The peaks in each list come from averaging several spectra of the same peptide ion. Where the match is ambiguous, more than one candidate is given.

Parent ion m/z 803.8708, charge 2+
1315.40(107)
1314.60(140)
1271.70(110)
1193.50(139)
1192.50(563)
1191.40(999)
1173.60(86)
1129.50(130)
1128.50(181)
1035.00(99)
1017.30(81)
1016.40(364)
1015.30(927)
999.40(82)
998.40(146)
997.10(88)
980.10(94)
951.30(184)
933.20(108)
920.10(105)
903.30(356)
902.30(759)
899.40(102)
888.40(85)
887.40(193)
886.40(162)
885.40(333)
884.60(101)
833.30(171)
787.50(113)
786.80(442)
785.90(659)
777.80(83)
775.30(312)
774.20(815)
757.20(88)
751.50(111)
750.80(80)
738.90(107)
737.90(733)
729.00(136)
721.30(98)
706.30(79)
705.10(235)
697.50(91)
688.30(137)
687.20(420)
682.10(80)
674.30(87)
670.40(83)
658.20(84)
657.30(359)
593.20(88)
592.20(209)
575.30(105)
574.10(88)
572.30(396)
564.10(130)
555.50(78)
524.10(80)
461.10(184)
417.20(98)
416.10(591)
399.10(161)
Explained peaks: [(416.10, "y4"), (572.30, "y5 +R"), (687.20, "y6 +D"), (774.20, "y7 +S"), (902.30, "y8 +Q"), (1015.30, "y9 +I"), (1128.50, "y10 +I"), (1314.60, "y12 +GE"), (592.20, "b5"), (833.30, "b7 +IQ"), (1191.40, "b10 +SDR"), (737.90, "b13++ +PGE"), (399.10, "y4-NH3"), (757.20, "y7-NH3"), (998.40, "y9-NH3"), (555.50, "y10-H2O++"), (461.10, "b4-H2O"), (574.10, "b5-H2O"), (564.10, "a5"), (417.20, "y4 isotope"), (593.20, "b5 isotope"), (688.30, "y6 isotope"), (775.30, "y7 isotope"), (903.30, "y8 isotope"), (999.40, "y9-NH3 isotope"), (1016.40, "y9 isotope"), (1129.50, "y10 isotope"), (1192.50, "b10 isotope"), (1315.40, "y12 isotope")]
Proposed peptides:
* YEGEIIQSDRPGEN: very high
Formula: C67H103N19O27; Source protein: Lactaldehyde dehydrogenase (aldA, P25553); Protein positions: 122-135; Taxon: Escherichia coli; Residues whose order the peaks leave open: Y1-E2, G3-E4, P11-E13

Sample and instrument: Sampled organism(s): Escherichia coli. Fragmentation type: CID. Low-resolution MS/MS; allow 0.5 m/z on fragment masses.